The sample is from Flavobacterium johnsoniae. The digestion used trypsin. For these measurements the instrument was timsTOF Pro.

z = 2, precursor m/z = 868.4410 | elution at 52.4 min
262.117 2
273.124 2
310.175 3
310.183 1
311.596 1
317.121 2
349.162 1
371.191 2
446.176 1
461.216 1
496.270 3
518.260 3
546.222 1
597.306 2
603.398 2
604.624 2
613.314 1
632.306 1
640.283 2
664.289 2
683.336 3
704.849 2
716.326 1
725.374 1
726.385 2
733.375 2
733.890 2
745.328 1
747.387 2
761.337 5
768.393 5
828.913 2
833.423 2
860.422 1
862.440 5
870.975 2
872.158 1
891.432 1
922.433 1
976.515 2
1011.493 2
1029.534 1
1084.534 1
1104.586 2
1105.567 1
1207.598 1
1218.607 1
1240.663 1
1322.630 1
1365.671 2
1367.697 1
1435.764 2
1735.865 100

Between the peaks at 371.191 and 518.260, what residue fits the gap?
Subtraction gives 147.069, which matches the residue mass of phenylalanine (F) (147.068).

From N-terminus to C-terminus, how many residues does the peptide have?
It has 16 residues.

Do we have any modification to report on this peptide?
No modifications to list.

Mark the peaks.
{"y2 +YK": 310.175, "y4 +SV": 496.270, "y7 +AGT": 725.374, "y8 +H": 862.440, "y10 +EI": 1104.586, "y11 +N": 1218.607, "y12 +F": 1365.671, "y12++": 683.336, "y14++ +AV": 768.393, "b4": 371.191, "b5 +F": 518.260, "b6 +N": 632.306, "b7 +E": 761.337, "b9 +IH": 1011.493, "b14-H2O++": 704.849, "prec": 1735.865}

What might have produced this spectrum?
AEAVFNEIHAGTSVYK - high, 99%

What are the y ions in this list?
y2, y4, y7, y8, y10, y11, y12 and y14.

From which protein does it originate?
Tetratricopeptide repeat-containing protein (SAMN05444388_101674, A0A1M5H2N2), residues 180 to 195.